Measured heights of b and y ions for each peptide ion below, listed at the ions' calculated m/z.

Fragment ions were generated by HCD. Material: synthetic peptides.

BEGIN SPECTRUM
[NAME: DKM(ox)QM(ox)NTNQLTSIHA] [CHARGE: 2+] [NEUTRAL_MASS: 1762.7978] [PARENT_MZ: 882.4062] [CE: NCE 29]
227.114 100 y2 | 244.129 16 b2 | 340.198 12 y3 | 391.165 6 b3 | 427.230 23 y4
498.200 1 b8²⁺ | 519.223 5 b4 | 528.278 26 y5 | 562.229 8 b9²⁺ | 618.771 3 b10²⁺
641.362 11 y6 | 666.259 3 b5 | 669.295 4 b11²⁺ | 687.328 1 y12²⁺ | 712.811 2 b12²⁺
760.845 9 y13²⁺ | 769.420 5 y7 | 780.302 3 b6 | 824.893 6 y14²⁺ | 837.882 15 b14²⁺
881.349 2 b7 | 883.463 9 y8 | 984.511 9 y9 | 1098.554 9 y10 | 1123.451 4 b9
1236.535 2 b10 | 1245.589 6 y11 | 1337.582 2 b11 | 1373.648 3 y12 | 1424.615 1 b12
END SPECTRUM

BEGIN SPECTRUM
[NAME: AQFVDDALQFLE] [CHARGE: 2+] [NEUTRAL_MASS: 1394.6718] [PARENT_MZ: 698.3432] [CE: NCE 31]
148.060 73 y1 | 200.103 100 b2 | 261.145 89 y2 | 347.171 59 b3 | 408.213 31 y3
446.240 18 b4 | 536.271 9 y4 | 676.294 15 b6 | 747.331 68 b7 | 860.415 50 b8
988.473 57 b9 | 1135.542 27 b10
END SPECTRUM

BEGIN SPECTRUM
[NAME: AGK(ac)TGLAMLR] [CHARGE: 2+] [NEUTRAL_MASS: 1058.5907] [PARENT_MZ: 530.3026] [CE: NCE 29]
129.066 3 b2 | 175.119 7 y1 | 288.203 7 y2 | 299.171 52 b3 | 400.219 12 b4
419.243 10 y3 | 466.273 19 y8²⁺ | 490.281 23 y4 | 494.784 3 y9²⁺ | 570.325 3 b6
603.365 11 y5 | 641.362 2 b7 | 660.386 71 y6 | 761.434 100 y7 | 931.539 3 y8
END SPECTRUM

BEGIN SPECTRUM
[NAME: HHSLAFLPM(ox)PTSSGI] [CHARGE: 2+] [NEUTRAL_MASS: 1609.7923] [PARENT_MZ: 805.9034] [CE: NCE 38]
132.102 10 y1 | 189.123 26 y2 | 275.125 100 b2 | 276.155 10 y3 | 362.157 17 b3
363.187 11 y4 | 403.719 13 b7²⁺ | 452.245 7 b8²⁺ | 464.235 5 y5 | 475.241 13 b4
525.763 2 b9²⁺ | 546.278 40 b5 | 561.288 67 y6 | 693.347 62 b6 | 708.323 3 y7
805.376 7 y8 | 806.431 72 b7 | 903.484 4 b8 | 1050.519 12 b9
END SPECTRUM

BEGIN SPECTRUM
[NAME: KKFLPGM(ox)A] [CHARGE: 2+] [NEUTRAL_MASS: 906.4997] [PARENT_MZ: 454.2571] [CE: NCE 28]
237.090 14 y2 | 257.197 13 b2 | 294.112 11 y3 | 391.165 100 y4 | 404.266 11 b3
409.733 58 b7²⁺ | 504.249 13 y5 | 517.350 63 b4 | 614.402 6 b5 | 671.424 18 b6
779.412 14 y7 | 818.459 6 b7
END SPECTRUM

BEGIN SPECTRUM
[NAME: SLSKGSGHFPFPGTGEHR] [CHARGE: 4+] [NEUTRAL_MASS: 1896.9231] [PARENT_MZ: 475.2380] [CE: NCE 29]
156.593 4 y2²⁺ | 175.119 16 y1 | 201.123 27 b2 | 249.625 14 y4²⁺ | 288.155 3 b3
300.148 14 y5²⁺ | 312.178 28 y2 | 328.659 3 y6²⁺ | 333.167 6 y9³⁺ | 377.186 80 y7²⁺
377.696 99 b8²⁺ | 382.189 3 y10³⁺ | 382.529 4 b11³⁺ | 441.220 9 y3 | 450.720 16 y8²⁺
451.230 35 b9²⁺ | 494.901 2 y14³⁺ | 498.242 54 y4 | 499.246 37 y9²⁺ | 499.756 24 b10²⁺
560.304 5 b6 | 566.610 16 y16³⁺ | 572.780 10 y10²⁺ | 573.291 69 b11²⁺ | 599.290 30 y5
604.304 3 y17³⁺ | 617.325 7 b7 | 650.328 22 b13²⁺ | 656.311 39 y6 | 741.847 8 y14²⁺
753.364 100 y7 | 754.384 70 b8 | 900.432 6 y8 | 901.453 18 b9 | 997.485 4 y9
1145.574 2 b11
END SPECTRUM

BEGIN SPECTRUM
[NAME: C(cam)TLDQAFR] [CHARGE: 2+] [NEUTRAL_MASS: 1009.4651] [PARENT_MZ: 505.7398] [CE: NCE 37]
175.119 50 y1 | 262.086 27 b2 | 322.187 19 y2 | 375.170 2 b3 | 393.224 27 y3
490.197 2 b4 | 521.283 100 y4 | 636.310 92 y5 | 749.394 93 y6 | 850.442 28 y7
END SPECTRUM

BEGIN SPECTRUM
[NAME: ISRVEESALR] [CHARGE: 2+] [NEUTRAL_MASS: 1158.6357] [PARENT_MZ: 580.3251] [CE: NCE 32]
175.119 100 y1 | 201.123 12 b2 | 288.203 5 y2 | 357.224 23 b3 | 357.693 1 b6²⁺
359.240 3 y3 | 401.209 4 b7²⁺ | 436.727 5 b8²⁺ | 446.272 42 y4 | 456.293 2 b4
480.267 13 y8²⁺ | 493.269 2 b9²⁺ | 523.783 15 y9²⁺ | 575.315 33 y5 | 585.336 22 b5
704.357 31 y6 | 714.378 26 b6 | 801.410 9 b7 | 803.426 45 y7 | 872.447 52 b8
985.531 41 b9
END SPECTRUM

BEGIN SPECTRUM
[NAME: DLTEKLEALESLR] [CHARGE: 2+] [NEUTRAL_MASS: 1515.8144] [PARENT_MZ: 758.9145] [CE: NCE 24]
175.119 14 y1 | 229.118 19 b2 | 288.203 4 y2 | 330.166 20 b3 | 375.235 33 y3
459.209 20 b4 | 504.278 27 y4 | 529.814 37 y9²⁺ | 587.304 17 b5 | 594.335 31 y10²⁺
617.362 27 y5 | 644.859 90 y11²⁺ | 688.399 53 y6 | 700.388 51 b6 | 701.401 96 y12²⁺
817.441 93 y7 | 829.430 28 b7 | 900.467 13 b8 | 930.525 100 y8 | 1013.551 10 b9
1058.620 34 y9 | 1142.594 12 b10 | 1187.663 14 y10 | 1229.626 2 b11 | 1288.711 9 y11
END SPECTRUM

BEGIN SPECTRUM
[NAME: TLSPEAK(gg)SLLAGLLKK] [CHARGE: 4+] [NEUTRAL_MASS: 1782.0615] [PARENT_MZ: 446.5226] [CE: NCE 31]
147.113 11 y1 | 215.139 48 b2 | 251.192 3 y4²⁺ | 275.208 17 y2 | 279.702 9 y5²⁺
302.171 11 b3 | 315.221 19 y6²⁺ | 371.763 18 y7²⁺ | 388.292 18 y3 | 399.224 1 b4
421.224 1 b7²⁺ | 428.305 3 y8²⁺ | 471.821 12 y9²⁺ | 494.640 31 y13³⁺ | 501.376 7 y4
523.651 20 y14³⁺ | 528.266 2 b5 | 558.397 65 y5 | 592.890 8 y10²⁺ | 599.304 2 b6
628.408 11 y11²⁺ | 629.434 100 y6 | 692.930 10 y12²⁺ | 741.456 18 y13²⁺ | 742.519 39 y7
784.972 3 y14²⁺ | 855.603 4 y8 | 942.635 8 y9
END SPECTRUM